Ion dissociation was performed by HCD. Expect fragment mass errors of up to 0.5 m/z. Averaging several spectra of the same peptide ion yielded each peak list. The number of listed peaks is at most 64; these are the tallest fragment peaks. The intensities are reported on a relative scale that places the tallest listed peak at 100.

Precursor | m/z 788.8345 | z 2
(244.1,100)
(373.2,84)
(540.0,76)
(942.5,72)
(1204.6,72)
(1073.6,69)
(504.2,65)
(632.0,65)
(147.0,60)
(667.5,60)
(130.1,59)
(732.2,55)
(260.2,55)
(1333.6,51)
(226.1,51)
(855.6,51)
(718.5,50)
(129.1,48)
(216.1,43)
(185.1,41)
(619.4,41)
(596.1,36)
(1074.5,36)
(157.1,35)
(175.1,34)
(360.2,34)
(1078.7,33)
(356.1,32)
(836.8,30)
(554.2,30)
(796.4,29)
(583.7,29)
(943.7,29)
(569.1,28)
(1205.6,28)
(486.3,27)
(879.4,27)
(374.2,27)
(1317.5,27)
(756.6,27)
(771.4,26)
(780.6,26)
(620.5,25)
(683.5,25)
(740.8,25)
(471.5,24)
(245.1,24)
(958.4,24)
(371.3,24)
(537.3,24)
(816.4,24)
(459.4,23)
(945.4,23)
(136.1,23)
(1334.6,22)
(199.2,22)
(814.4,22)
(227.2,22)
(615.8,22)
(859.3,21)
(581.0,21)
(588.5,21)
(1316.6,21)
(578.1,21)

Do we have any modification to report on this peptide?
No, nothing to report.

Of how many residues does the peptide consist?
13 residues.

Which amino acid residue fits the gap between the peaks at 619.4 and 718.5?
Taking the difference yields 99.1, in agreement with valine (V), residue mass 99.1.

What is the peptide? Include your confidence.
NEEMMSHVDDELK, probability 99%

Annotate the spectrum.
129.1  y1-H2O
147.0  y1
216.1  a2
226.1  b2-H2O
244.1  b2
260.2  y2
356.1  b3-NH3
371.3  y3-H2O
373.2  b3
374.2  b3 iso1
486.3  y4-H2O or b4-H2O
504.2  b4
537.3  y9^2 or b9^2
619.4  y5
667.5  y11^2
718.5  y6
732.2  y12^2
855.6  y7
859.3  b7
942.5  y8
958.4  b8
1073.6  y9
1074.5  y9 iso1
1204.6  y10
1205.6  y10 iso1
1316.6  y11-NH3
1317.5  b11
1333.6  y11
1334.6  y11 iso1